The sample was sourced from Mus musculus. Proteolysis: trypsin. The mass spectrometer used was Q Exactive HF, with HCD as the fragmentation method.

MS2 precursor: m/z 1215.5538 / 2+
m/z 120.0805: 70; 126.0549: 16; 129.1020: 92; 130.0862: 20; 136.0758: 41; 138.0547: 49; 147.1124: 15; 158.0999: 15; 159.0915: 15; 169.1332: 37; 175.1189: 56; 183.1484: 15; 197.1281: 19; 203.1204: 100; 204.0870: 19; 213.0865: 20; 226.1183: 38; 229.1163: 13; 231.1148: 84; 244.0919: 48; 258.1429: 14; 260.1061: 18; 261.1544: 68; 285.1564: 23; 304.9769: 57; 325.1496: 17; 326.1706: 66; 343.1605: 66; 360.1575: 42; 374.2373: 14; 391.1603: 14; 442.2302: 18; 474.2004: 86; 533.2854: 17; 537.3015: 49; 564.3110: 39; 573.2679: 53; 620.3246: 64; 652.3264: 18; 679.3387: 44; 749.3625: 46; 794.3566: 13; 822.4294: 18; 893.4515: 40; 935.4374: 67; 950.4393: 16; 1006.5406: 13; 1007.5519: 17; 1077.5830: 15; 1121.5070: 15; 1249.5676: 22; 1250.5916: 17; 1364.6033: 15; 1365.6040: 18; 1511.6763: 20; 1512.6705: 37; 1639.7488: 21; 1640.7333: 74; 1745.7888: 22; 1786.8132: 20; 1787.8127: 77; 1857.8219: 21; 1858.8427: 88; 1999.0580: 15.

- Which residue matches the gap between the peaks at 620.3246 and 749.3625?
  The gap equals 129.0379 and corresponds to glutamate (E), which has a residue mass of 129.0426.

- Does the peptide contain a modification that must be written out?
  Modifications to report: none.

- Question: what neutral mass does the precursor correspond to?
  2429.093 Da, where the mass equals 2 times (m/z − 1.00728).

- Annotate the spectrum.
  147.11  y(1)
533.29  y(4)
620.32  y(5)
749.36  y(6)
935.44  y(7)
1121.51  y(8)
1249.57  y(9)
1364.60  y(10)
1511.68  y(11)
1639.75  y(13)
1786.81  y(14)
1857.82  y(15)
231.11  b(2)
360.16  b(3)
474.20  b(4)
573.27  b(5)
129.10  y(1)-H2O
130.09  y(1)-NH3
258.14  y(2)-H2O
203.12  a(2)
285.16  NVA internal
325.15  VEN-H2O internal
343.16  VEN internal
391.16  FDQ internal
442.23  VENV internal
120.08  immonium F
159.09  immonium W
1365.60  y(10) isotope
1512.67  y(11) isotope

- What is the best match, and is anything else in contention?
  MVENVAFGAFDQWWESKEEK, probability 99%

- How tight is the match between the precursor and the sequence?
  With a calculated m/z of 1215.5572, the error comes to -2.8 ppm.

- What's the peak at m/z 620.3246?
  Peak m/z 620.3246 -> y(5): the last 5 residues (SKEEK), charge 1+.

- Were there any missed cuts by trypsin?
  1 found, after K17.